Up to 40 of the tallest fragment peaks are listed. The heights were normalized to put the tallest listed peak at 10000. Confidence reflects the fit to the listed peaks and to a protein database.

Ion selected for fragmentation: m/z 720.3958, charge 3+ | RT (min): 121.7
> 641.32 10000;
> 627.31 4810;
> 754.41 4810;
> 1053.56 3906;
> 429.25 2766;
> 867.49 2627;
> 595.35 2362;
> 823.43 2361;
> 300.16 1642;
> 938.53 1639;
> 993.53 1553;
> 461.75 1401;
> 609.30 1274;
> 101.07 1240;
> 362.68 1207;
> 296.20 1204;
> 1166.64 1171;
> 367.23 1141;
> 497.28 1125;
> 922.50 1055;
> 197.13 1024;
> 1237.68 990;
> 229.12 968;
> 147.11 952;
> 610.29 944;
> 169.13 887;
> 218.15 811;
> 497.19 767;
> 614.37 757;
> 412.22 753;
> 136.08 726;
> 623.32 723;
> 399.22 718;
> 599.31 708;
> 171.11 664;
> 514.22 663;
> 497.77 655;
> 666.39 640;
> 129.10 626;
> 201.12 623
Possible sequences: {"QAADAGIPVVAIDAILPDGPQK": "99%"}
Chemical formula: C96H159N25O31
Calculated monoisotopic mass: 2158.1634 Da
Cleavages seen: 12 of 21
Neutral mass: 2158.166 Da
Interpreted peaks:
a1: 101.07
y1-H2O: 129.10
y1: 147.11
int. PV-CO: 169.13
int. GI: 171.11
int. PV: 197.13
int. ID-CO: 201.12
int. ID: 229.12
int. PVV: 296.20
int. AID: 300.16
int. GIPV: 367.23
int. VAID: 399.22
y4-NH3: 412.22
y4: 429.25
b6: 514.22
int. PVVAID: 595.35
a7: 599.31
b7-H2O: 609.30
y6-H2O: 623.32
b7: 627.31
y6: 641.32
y7: 754.41
b9: 823.43
y8: 867.49
b10: 922.50
y9: 938.53
b11: 993.53
y10: 1053.56
y11: 1166.64
y12: 1237.68

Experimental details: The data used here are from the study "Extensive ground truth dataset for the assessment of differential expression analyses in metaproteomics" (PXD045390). Proteolysis was carried out with trypsin. Recorded with HCD fragmentation (instrument: Orbitrap Exploris 480).